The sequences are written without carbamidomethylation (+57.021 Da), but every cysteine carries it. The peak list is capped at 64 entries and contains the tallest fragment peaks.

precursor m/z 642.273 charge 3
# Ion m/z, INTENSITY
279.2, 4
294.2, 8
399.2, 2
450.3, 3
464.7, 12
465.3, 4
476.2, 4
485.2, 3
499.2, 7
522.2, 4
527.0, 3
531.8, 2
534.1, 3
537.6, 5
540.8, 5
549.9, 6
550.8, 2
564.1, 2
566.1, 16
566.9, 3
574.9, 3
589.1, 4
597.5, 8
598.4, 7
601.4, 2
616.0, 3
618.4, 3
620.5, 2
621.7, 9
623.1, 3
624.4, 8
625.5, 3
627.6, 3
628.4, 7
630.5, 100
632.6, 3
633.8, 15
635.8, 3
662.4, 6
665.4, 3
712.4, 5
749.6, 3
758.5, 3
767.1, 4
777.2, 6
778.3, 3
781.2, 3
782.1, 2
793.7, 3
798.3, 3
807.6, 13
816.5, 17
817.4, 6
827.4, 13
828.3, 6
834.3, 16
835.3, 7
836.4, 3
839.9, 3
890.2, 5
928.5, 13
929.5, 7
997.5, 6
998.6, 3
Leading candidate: HTEMYDGYTDDFGVFK
Match confidence: 0.99
Alternative assignments: none in contention
PTMs: none
Molecular formula: C87H117N19O29S
Calculated monoisotopic mass: 1923.7985 Da
Share of listed intensity explained: 36%
Bond coverage: 9 of 15
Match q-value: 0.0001
Protein: 50S ribosomal protein L2, putative (Tb05.27M3.500, Q57Z57)
Position in protein: 75-90
Protein's organism: Trypanosoma brucei
Observed mass: 1923.797 Da
Order taken from the database: H1-Y5, G13-V14, F15-K16
Peak identities:
mz,ion
294.2,y(2)
450.3,y(4)
464.7,y(8) 2+
566.1,y(10)-H2O 2+
574.9,y(10) 2+
597.5,y(5)
662.4,b(5)
712.4,y(6)
807.6,b(14)-H2O 2+
816.5,b(14) 2+
827.4,y(7)
828.3,y(7) isotope
834.3,b(7)
835.3,b(7) isotope
928.5,y(8)
929.5,y(8) isotope
997.5,b(8)
998.6,b(8) isotope

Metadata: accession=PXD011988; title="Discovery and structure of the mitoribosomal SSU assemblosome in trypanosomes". Biological source: Trypanosoma brucei brucei TREU927. Sample conditions: strain: TREU927; material: affinity-purified mitoribosomal small subunit assembly intermediate. Proteins were subjected to digestion with trypsin. Instrument of acquisition: LTQ Orbitrap Elite. Fragments were measured at unit resolution, so match them within 0.5 m/z.